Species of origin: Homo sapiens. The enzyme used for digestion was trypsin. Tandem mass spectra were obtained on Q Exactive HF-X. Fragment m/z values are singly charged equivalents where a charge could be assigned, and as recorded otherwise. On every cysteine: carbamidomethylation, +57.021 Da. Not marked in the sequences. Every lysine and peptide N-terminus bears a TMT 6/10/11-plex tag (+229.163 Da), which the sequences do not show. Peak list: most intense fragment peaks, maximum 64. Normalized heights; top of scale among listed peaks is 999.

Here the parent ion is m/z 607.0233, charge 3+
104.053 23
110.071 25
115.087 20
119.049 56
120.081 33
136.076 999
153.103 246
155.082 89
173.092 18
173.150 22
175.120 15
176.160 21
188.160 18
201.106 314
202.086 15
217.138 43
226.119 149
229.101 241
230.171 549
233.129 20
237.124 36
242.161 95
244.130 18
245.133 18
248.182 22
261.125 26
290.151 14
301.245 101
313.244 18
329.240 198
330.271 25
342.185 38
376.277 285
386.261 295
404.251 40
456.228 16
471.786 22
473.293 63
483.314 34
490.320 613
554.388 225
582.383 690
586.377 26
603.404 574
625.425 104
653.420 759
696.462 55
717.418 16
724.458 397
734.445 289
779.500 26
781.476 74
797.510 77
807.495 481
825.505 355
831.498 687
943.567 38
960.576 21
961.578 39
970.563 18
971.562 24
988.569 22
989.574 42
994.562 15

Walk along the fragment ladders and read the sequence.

The uncharged mass of the precursor at m/z 607.0233 (3+) is 1818.048 Da.

Reading from the C-terminal end, the y series starts at water plus a proton (19.018):
y1 376.277: +357.259 = K(+229.16)
y2 490.320: +114.043 = N
y3 603.404: +113.084 = L/I
y4 734.445: +131.041 = M
y5 831.498: +97.053 = P
y6 994.562: +163.064 = Y
Remainder from the last y ion to MH+: 824.49 = an unresolved gap

b fragments, read from the N-terminus, starting with one proton (1.007):
b1 329.240: +328.233 = V with the terminal +229.16
b2 386.261: +57.021 = G
b3 483.314: +97.053 = P
b4 582.383: +99.069 = V
b5 653.420: +71.037 = A
b6 724.458: +71.038 = A
b7 825.505: +101.047 = T
b8 988.569: +163.064 = Y

The peptide comes out as VGPVAATYPMLNK, calculated mass 1818.048 Da. Note that the steps do not separate L from I.

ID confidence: near certain, 99%
Peak assignments: y1 = 376.277 | y2 = 490.320 | y3 = 603.404 | y4 = 734.445 | y5 = 831.498 | y6 = 994.562 | b1 = 329.240 | b2 = 386.261 | b3 = 483.314 | b4 = 582.383 | b5 = 653.420 | b6 = 724.458 | b7 = 825.505 | b8 = 988.569 | y2-NH3 = 473.293 | y3-NH3 = 586.377 | b7-H2O = 807.495 | b8-H2O = 970.563 | a1 = 301.245 | a4 = 554.388 | a5 = 625.425 | a6 = 696.462 | a7 = 797.510 | a8 = 960.576 | int GP = 155.082 | int AT = 173.092 | int PM-CO = 201.106 | int ML-CO = 217.138 | int AAT-H2O = 226.119 | int PM = 229.101 | int YP-CO = 233.129 | int AAT = 244.130 | int ML = 245.133 | int YP = 261.125 | int PML = 342.185 | int PMLN = 456.228 | imm. M = 104.053 | imm. Y = 136.076 | whole tag = 230.171